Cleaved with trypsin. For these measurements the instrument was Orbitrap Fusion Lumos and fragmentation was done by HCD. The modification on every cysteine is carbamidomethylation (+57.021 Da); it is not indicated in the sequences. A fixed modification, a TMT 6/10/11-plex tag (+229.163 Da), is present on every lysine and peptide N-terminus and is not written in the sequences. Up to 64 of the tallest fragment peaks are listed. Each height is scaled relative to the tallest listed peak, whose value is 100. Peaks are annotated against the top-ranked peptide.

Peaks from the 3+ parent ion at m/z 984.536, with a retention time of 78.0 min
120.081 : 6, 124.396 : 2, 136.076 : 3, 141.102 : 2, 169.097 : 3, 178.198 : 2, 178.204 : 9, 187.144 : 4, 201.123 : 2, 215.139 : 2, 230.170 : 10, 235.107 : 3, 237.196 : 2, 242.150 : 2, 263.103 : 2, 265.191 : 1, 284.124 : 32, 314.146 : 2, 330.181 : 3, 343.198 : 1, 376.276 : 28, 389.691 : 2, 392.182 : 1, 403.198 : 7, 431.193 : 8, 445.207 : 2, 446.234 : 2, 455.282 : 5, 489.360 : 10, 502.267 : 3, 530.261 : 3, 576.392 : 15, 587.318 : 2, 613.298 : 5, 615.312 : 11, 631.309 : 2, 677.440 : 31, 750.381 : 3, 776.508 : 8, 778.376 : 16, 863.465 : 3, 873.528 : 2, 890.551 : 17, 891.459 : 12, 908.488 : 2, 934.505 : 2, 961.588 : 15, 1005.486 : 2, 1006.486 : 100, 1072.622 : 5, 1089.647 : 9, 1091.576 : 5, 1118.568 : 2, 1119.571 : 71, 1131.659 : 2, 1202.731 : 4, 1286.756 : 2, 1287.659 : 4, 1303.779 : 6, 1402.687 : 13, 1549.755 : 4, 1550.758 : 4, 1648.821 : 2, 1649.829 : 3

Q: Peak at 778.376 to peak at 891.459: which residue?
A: Observed 113.083, residue mass 113.084, matched to leucine or isoleucine (L/I).

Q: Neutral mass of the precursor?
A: 2950.586 Da, where the mass equals 3 times (m/z − 1.00728).

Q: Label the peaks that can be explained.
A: {"120.081": "imm F", "136.076": "imm Y", "141.102": "int(PA-CO)", "169.097": "int(PA)", "187.144": "int(TL-CO)", "201.123": "int(VT)", "215.139": "int(TL)", "230.170": "tag ion", "235.107": "int(DF-CO)", "242.150": "int(LQ)", "263.103": "int(DF)", "284.124": "int(PAD)", "314.146": "int(QAN)", "343.198": "int(TLQ)", "376.276": "y1", "392.182": "int(YID)", "431.193": "int(PADF)", "455.282": "b3", "489.360": "y2", "530.261": "int(PADFV)", "576.392": "y3", "587.318": "a4", "615.312": "b4", "631.309": "int(PADFVT)", "677.440": "y4", "750.381": "a5", "776.508": "y5", "778.376": "b5", "863.465": "a6", "873.528": "y6-NH3", "890.551": "y6", "891.459": "b6", "961.588": "y7", "1006.486": "b7", "1072.622": "y8-NH3", "1089.647": "y8", "1091.576": "a8", "1119.571": "b8", "1202.731": "y9", "1286.756": "y10-NH3", "1287.659": "b10", "1303.779": "y10", "1402.687": "b11", "1549.755": "b12", "1550.758": "b12 M+1", "1648.821": "b13", "1649.829": "b13 M+1"}

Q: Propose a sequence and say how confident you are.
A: PGACYIDIPADFVTLQANVTSIK
Confidence: 99%

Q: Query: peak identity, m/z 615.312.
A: Peak at m/z 615.312, assigned b4: the first 4 residues (PGAC), charge 1+.